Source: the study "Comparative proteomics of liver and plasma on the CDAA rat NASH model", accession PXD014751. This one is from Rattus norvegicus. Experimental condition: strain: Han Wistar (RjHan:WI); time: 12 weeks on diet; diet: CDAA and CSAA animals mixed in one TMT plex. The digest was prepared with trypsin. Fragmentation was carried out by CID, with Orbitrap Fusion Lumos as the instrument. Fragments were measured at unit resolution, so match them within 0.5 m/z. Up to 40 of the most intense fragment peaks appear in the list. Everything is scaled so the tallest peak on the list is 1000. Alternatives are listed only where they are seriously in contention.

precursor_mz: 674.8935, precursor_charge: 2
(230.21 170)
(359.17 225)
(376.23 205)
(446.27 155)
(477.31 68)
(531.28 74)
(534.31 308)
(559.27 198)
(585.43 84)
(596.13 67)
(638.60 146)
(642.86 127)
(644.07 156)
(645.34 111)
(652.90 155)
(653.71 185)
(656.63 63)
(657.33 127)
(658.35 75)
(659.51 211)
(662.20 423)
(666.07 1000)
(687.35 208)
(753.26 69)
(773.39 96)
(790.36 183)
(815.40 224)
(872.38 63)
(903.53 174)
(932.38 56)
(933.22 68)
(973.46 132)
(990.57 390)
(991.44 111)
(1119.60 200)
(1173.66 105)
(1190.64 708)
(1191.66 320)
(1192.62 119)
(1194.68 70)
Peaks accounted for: 376.23 = y1, 477.31 = y2, 534.31 = y3, 662.20 = y4, 790.36 = y5, 903.53 = y6, 990.57 = y7, 359.17 = b1, 446.27 = b2, 559.27 = b3, 687.35 = b4, 815.40 = b5, 872.38 = b6, 973.46 = b7, 645.34 = y4-NH3, 773.39 = y5-NH3, 531.28 = a3, 666.07 = precursor-H2O++, 991.44 = y7 13C
Suggested sequence: [TMT6plex]-ESLQQGTK[TMT6plex] (prob. 99%)
Mods: a TMT 6/10/11-plex tag on the N-terminus and a TMT 6/10/11-plex tag on K8
Formula: C52[13C]8H103N13[15N]2O19
Precursor mass error: -2.9 ppm
Bonds covered: 7 of 7
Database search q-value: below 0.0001
Order taken from the database: none